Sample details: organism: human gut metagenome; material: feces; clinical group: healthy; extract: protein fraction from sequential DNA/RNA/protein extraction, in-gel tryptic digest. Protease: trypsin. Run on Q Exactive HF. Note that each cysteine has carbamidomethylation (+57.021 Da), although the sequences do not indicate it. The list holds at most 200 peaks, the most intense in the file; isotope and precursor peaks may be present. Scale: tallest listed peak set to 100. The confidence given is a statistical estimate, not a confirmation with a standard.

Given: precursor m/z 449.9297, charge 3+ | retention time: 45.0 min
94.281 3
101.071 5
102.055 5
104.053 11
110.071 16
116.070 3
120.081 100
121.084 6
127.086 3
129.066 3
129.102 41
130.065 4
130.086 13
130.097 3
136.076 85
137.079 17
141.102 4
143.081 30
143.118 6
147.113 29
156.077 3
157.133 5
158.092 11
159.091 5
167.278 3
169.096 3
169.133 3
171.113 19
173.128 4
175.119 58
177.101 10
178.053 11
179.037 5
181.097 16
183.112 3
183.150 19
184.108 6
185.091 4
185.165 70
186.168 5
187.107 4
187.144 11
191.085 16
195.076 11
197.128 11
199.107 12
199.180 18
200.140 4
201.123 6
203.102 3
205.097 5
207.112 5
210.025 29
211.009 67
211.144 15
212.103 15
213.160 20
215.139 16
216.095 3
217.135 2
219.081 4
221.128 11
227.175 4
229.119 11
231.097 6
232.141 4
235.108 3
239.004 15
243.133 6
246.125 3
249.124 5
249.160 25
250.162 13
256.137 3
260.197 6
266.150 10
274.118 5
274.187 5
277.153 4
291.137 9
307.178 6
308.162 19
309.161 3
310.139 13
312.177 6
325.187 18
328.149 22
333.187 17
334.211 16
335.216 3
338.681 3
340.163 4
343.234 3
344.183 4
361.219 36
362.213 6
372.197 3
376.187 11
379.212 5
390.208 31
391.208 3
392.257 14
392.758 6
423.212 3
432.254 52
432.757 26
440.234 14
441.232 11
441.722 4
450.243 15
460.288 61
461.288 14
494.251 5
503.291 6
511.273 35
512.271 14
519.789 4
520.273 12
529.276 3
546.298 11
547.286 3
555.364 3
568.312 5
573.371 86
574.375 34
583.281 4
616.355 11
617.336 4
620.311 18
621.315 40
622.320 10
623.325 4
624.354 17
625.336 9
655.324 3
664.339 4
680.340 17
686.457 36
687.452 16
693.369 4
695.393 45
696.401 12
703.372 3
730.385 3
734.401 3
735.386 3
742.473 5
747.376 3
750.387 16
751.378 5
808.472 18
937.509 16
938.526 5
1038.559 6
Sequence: LVPTEIALAQHR - very high, 99%
Mods: none
Calculated monoisotopic mass: 1346.7670 Da
Matched intensity: 18%
Bonds covered: 10 of 11
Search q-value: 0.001
Order not shown by the fragments: L1-V2
Fragment ions: immonium Q (101.071) | immonium E (102.055) | immonium H (110.071) | y1-NH3 (158.092) | y1 (175.119) | a2 (185.165) | a2 iso1 (186.168) | b2 (213.160) | y4++ (256.137) | y2 (312.177) | y10+++ (379.212) | y3-NH3 (423.212) | y3 (440.234) | y4-NH3 (494.251) | y4 (511.273) | y9++ (519.789) | y10++ (568.312) | y5 (624.354) | y6 (695.393) | y6 iso1 (696.401) | y7 (808.472) | y8 (937.509) | y9 (1038.559)